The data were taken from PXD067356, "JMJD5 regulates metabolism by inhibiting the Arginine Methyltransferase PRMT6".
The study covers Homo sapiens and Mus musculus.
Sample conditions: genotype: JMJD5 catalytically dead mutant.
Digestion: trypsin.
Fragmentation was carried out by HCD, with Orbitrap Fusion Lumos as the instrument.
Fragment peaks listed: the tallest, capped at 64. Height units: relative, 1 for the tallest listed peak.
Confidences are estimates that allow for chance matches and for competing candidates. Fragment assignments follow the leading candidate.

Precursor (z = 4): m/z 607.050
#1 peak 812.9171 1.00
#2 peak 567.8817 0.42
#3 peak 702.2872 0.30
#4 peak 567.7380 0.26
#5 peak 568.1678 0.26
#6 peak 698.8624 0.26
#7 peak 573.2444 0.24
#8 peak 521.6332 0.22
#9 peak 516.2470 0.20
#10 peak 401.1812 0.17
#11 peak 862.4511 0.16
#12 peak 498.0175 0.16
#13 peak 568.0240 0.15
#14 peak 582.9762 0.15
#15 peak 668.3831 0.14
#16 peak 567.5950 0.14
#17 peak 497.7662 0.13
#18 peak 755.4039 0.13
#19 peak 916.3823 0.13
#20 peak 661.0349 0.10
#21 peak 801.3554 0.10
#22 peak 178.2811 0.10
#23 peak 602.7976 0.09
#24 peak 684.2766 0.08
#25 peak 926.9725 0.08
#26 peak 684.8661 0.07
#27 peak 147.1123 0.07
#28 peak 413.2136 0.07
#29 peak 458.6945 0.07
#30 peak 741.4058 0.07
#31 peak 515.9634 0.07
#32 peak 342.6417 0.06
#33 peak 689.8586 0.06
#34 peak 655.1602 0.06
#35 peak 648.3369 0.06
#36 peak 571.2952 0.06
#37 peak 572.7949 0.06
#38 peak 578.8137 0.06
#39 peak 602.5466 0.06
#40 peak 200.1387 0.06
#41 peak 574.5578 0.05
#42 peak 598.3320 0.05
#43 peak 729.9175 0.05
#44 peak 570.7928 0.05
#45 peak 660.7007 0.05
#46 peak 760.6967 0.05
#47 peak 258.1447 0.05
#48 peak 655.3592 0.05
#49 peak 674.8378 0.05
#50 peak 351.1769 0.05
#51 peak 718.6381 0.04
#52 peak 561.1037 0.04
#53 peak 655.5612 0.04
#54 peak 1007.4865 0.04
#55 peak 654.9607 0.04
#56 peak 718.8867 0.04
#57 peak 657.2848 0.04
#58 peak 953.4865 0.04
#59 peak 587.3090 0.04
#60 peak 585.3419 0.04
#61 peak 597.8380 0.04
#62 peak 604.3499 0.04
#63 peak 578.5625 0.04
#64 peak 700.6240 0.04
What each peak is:
  147.1123 y1
  413.2136 y3
  573.2444 y4
  702.2872 y5
  801.3554 y6
  401.1812 y6(2+)
  916.3823 y7
  458.6945 y7(2+)
  648.3369 b11(2+)
  698.8624 b12(2+)
  755.4039 b13(2+)
  812.9171 b14(2+)
  862.4511 b15(2+)
  926.9725 b16(2+)
  258.1447 y2-H2O
  684.2766 y5-H2O
  342.6417 y5-H2O(2+)
  689.8586 b12-H2O(2+)
  602.5466 precursor-H2O(4+)
  602.7976 precursor-NH3(4+)
Suggested sequence: (-17.03)-QEVLSLRRENSTLDVEC(+57.02)HEK
Est. probability: 90%
Chemical formula: C100H165N31O37S | Theoretical neutral mass: 2424.1703 Da | Matched intensity: 45% | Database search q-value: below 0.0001 | Neutral mass: 2424.171 Da | Order not shown by the fragments: Q1-S11, H18-E19